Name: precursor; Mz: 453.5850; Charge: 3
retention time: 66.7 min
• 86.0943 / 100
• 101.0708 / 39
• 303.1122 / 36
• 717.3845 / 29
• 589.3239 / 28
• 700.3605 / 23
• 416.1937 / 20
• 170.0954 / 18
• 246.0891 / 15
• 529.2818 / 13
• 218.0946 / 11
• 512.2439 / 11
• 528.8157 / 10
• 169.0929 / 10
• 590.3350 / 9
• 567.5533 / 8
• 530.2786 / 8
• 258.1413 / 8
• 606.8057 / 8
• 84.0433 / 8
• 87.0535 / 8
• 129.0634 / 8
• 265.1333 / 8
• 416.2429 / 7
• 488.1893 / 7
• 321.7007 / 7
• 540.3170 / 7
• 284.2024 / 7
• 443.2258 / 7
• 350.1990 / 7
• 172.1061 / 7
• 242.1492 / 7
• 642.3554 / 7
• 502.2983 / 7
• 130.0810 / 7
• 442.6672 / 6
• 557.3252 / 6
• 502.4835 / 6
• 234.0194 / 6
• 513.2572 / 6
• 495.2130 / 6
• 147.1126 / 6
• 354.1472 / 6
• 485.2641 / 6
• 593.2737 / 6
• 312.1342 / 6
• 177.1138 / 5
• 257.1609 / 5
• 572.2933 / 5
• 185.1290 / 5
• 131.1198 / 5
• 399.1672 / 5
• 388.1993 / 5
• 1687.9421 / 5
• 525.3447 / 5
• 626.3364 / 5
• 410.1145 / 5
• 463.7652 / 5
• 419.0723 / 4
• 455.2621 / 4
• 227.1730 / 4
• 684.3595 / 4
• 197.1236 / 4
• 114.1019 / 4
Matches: {"NMGLLLQSNLQK": "99%"}
Molecular formula: C58H103N17O18S; Theoretical neutral mass: 1357.7388 Da; Precursor error: -4.1 ppm; Bonds covered: 8 of 11; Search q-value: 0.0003; Measured neutral mass: 1357.733 Da; Order not fixed by the main ion series: N1-M2, N9-Q11
Fragment matches:
84.0433 Q-NH3 immonium
86.0943 L/I immonium
87.0535 a1
101.0708 Q immonium
147.1126 y1
218.0946 a2
227.1730 int(LL)
242.1492 int(LQ)
246.0891 b2
257.1609 y2-H2O
258.1413 y2-NH3
303.1122 b3
350.1990 y6-H2O 2+
388.1993 a4
399.1672 b4-NH3
416.1937 b4
463.7652 y8-NH3 2+
485.2641 y4-NH3
502.2983 y4
512.2439 b5-NH3
528.8157 y9 2+
529.2818 b5
557.3252 y10 2+
572.2933 y5-NH3
589.3239 y5
642.3554 b6
700.3605 y6-NH3
717.3845 y6

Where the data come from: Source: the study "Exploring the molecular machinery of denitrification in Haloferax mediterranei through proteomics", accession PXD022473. The sample originates from Haloferax mediterranei ATCC 33500. The sample: strain: R-4 (ATCC 33500); material: membrane fraction (detergent micelles); genotype: wild type; treatment: anaerobic with 50 mM nitrate (denitrifying); time: 6 days anaerobic incubation; medium: 20% salt water with 0.5% yeast extract; extract: Triton X-100 solubilised membrane proteins; method: reversed-phase peptide LC, positive ESI QTOF, Auto MS/MS. Proteolytic enzyme: trypsin. Frag. method: CID.